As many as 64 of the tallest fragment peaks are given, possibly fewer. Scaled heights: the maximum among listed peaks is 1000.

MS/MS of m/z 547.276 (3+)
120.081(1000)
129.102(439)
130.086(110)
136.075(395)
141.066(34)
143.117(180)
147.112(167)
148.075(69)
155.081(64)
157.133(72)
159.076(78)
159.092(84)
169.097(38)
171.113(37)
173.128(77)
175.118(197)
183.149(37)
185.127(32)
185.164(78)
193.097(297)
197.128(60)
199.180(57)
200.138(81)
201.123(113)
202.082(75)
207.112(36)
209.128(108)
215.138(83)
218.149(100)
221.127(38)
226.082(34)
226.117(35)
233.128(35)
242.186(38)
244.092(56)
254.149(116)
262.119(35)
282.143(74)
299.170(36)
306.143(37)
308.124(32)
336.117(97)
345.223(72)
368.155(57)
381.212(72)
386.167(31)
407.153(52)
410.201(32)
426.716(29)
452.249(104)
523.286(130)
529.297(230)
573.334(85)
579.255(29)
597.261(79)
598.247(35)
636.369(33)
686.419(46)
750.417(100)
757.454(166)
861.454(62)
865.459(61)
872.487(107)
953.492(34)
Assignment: QAADQTFQNLAAYAK (99%)
Modified residues: none | Formula: C72H110N20O24 | Calculated monoisotopic mass: 1638.8002 Da | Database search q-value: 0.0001
Peak assignments: 120.081: imm F; 129.102: y1-H2O; 136.075: imm Y; 147.112: y1; 523.286: y5; 201.123: y2-NH3; 130.086: y1-NH3; 452.249: y4; 218.149: y2; 750.417: y7; 200.138: y2-H2O; 597.261: b6-H2O; 381.212: y3; 368.155: b4-H2O; 306.143: internal AAY; 299.170: internal NLA; 598.247: b6-NH3; 636.369: y6; 386.167: b4

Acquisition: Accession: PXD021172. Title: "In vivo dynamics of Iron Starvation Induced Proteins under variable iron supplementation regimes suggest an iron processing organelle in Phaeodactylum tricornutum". Sampled organism(s): Phaeodactylum tricornutum. Cells grown in Mf medium, then 3 days iron-deficient ± 1 µM Ga(III)-DFCH; sonication with digitonin, acetone precipitation, trypsin digestion, ZipTip desalting; nanoLC C18 50 cm, 2 h gradient, Q Exactive Plus, HCD Top20 DDA. Recorded for this sample: material: cells. Proteolytic enzyme: trypsin. Instrument of acquisition: Q Exactive Plus.